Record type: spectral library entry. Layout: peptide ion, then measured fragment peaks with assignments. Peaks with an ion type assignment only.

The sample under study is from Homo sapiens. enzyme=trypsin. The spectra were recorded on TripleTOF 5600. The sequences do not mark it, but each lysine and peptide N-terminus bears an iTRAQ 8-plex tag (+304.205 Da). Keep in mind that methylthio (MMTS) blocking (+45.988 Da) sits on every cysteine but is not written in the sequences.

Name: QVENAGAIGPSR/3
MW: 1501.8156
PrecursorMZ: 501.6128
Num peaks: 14
175.12 16 y1
186.09 18 internal NA
305.21 23 cleaved tag
359.21 19 y3
399.20 27 y4-NH3
405.27 25 a1
416.23 91 y4
433.27 100 b1
529.31 54 y5
532.34 47 b2
661.38 37 b3
728.40 14 y8
842.46 12 y9
846.46 17 b5
How sure: near certain

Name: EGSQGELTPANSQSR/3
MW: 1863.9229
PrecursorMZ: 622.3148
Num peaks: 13
175.12 10 y1
434.25 11 b1
491.28 8 b2
560.29 9 b3-H2O
578.32 9 b3
645.29 4 y6-NH3
706.36 7 b4
759.38 100 y7
763.38 12 b5
860.41 13 y8
892.42 30 b6
973.49 4 y9
1005.49 6 b7
How sure: near certain

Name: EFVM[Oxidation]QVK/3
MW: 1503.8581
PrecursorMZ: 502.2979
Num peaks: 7
305.21 25 cleaved tag
434.26 26 b1
451.32 100 y1
550.38 10 y2
553.33 8 a2
581.32 8 b2
680.38 12 b3
How sure: very likely

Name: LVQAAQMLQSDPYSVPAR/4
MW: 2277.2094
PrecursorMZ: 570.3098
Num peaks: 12
175.12 22 y1
200.10 33 internal QA
343.21 61 y3
395.21 22 y7++
418.29 90 b1
442.28 17 y4
517.36 56 b2
529.31 100 y5
645.42 34 b3
787.49 17 b5
789.44 46 y7
915.57 6 b6
How sure: near certain

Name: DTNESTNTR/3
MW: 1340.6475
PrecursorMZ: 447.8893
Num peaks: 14
158.09 18 y1-NH3
175.12 29 y1
276.17 18 y2
373.18 16 y3-NH3
390.21 20 y3
420.24 100 b1
473.26 9 y4-H2O
491.26 65 y4
503.28 25 b2-H2O
521.28 16 b2
560.28 5 y5-H2O
578.29 67 y5
635.33 34 b3
707.33 21 y6
How sure: near certain